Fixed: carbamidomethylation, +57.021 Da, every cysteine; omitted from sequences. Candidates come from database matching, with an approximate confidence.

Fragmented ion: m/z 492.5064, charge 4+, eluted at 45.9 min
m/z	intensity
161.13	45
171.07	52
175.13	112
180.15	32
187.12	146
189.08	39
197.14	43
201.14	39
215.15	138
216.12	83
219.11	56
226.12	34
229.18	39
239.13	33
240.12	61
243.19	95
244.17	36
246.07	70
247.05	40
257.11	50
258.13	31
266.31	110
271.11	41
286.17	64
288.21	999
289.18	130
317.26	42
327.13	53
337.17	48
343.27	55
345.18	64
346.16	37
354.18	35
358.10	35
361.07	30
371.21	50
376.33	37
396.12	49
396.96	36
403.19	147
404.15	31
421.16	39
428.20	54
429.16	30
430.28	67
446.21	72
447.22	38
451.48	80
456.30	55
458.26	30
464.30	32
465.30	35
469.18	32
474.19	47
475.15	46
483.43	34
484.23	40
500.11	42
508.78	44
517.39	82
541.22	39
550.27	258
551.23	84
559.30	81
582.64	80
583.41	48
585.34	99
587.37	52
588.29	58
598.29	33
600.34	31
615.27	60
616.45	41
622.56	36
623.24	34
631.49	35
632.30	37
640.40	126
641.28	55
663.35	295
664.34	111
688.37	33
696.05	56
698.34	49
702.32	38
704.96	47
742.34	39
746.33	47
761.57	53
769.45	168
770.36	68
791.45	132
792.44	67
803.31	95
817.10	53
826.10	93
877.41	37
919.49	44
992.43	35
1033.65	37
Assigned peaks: 175.13 is y(1), 288.21 is y(2), 403.19 is y(3), 550.27 is y(4), 663.35 is y(5), 791.45 is y(6), 919.49 is y(7), 1033.65 is y(8), 517.39 is y(8)++, 640.40 is y(10)++, 826.10 is y(13)++, 189.08 is b(2), 446.21 is b(4), 559.30 is b(5), 688.37 is b(6), 803.31 is b(7), 171.07 is b(2)-H2O, 428.20 is b(4)-H2O, 541.22 is b(5)-H2O, 404.15 is y(3) isotope, 551.23 is y(4) isotope, 664.34 is y(5) isotope, 792.44 is y(6) isotope
Candidate: TSKELEDMNQKLFDLR, 0.90
Formula: C84H139N23O29S | Precursor error: +6.9 ppm | Explained intensity: 43% | Protein's organism: Homo sapiens | Order not fixed by the main ion series: T1-S2

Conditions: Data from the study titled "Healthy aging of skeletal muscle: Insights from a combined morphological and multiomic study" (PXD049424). Sample: Homo sapiens. Sample conditions: material: skeletal muscle biopsy; clinical group: healthy (no neuromuscular disorder); extract: whole tissue protein lysate, tryptic digest. Enzyme used for proteolysis: trypsin. The measurements used Orbitrap Fusion Lumos as the mass spectrometer and HCD for fragmentation. The fragment scans are low resolution (about ±0.5 m/z).